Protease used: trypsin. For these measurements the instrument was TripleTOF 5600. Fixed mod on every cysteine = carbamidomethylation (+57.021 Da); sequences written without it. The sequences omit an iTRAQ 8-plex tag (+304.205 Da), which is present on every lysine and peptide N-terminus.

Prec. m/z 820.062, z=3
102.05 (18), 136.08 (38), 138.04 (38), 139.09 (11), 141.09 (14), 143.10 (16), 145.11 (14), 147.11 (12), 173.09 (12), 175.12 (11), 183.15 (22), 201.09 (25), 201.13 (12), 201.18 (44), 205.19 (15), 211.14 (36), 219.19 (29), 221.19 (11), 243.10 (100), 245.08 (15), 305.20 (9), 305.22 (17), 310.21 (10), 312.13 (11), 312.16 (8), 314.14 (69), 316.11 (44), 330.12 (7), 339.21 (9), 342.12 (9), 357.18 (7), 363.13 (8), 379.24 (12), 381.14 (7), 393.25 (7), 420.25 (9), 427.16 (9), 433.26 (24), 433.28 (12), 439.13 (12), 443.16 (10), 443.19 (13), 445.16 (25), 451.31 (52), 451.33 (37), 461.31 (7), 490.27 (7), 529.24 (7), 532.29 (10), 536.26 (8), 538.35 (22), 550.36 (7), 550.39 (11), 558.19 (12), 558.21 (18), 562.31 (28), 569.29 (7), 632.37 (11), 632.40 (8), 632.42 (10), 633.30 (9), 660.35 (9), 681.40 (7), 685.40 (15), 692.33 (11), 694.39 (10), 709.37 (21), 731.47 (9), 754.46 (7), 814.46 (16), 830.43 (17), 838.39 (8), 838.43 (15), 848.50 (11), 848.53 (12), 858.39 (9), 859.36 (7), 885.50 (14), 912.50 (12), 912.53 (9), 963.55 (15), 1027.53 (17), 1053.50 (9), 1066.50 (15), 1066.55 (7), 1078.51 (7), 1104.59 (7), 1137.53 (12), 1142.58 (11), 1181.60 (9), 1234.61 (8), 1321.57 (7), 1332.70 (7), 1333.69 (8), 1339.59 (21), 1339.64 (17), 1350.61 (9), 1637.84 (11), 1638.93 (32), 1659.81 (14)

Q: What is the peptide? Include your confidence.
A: {"QEFEGGNASDYAAEFSK": "confident, 99%"}

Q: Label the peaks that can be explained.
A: y1 (451.31); imm(Y) (136.08); b2 (562.31); b1 (433.26); y2 (538.35); b10 (1339.59); b3 (709.37); imm(E) (102.05); y4 (814.46); y3 (685.40); b4 (838.43); b7 (1066.50); y5 (885.50); b8 (1137.53); y8 (1234.61); b10-H2O (1321.57); a3 (681.40)

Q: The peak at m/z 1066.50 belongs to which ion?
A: m/z 1066.50 = b7; the first 7 residues (QEFEGGN), charge 1+.

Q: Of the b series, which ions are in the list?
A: b1, b2, b3, b4, b7, b8 and b10.

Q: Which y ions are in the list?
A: y1, y2, y3, y4, y5 and y8.

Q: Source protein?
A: 5-oxoprolinase (Ahy_B10g101217, A0A444WYV4), residues 602 to 618.